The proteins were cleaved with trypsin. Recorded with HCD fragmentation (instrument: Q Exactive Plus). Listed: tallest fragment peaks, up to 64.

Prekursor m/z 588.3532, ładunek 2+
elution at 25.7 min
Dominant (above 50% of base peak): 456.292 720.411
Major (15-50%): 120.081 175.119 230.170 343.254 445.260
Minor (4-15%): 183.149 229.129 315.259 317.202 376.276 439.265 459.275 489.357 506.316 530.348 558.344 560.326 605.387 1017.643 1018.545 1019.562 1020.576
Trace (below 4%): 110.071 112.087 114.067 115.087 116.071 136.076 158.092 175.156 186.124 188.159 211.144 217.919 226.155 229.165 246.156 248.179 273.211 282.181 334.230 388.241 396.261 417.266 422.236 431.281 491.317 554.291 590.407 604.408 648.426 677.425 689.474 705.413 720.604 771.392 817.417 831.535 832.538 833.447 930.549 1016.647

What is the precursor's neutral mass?
1174.692 Da, the result of (m/z minus 1.00728) times 2.

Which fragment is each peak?
175.119: y1+ | 246.156: y2+ | 456.292: y4+ | 833.447: y7+ | 343.254: b1+ | 506.316: b2+ | 605.387: b3+ | 720.411: b4+ | 930.549: b6+ | 158.092: y1-NH3+ | 229.129: y2-NH3+ | 439.265: y4-NH3+ | 554.291: y5-NH3+ | 315.259: a1+ | 183.149: internal-PL-CO | 211.144: internal-PL | 282.181: internal-PLA | 112.087: imm R-NH3 | 136.076: imm Y | 230.170: whole tag

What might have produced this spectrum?
[TMT6plex]-IYVDPLAR (very high)

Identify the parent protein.
procollagen-lysine 5-dioxygenase (PLOD2, A0A8V0YYS9), residues 196 to 203.

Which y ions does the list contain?
y1, y2, y4 and y7.

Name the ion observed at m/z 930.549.
Ion: b6+. m/z: 930.549. Corresponds to the first 6 residues (IYVDPL), charge 1+.

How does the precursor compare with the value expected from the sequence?
Against the calculated m/z of 588.3529, the error is +0.5 ppm.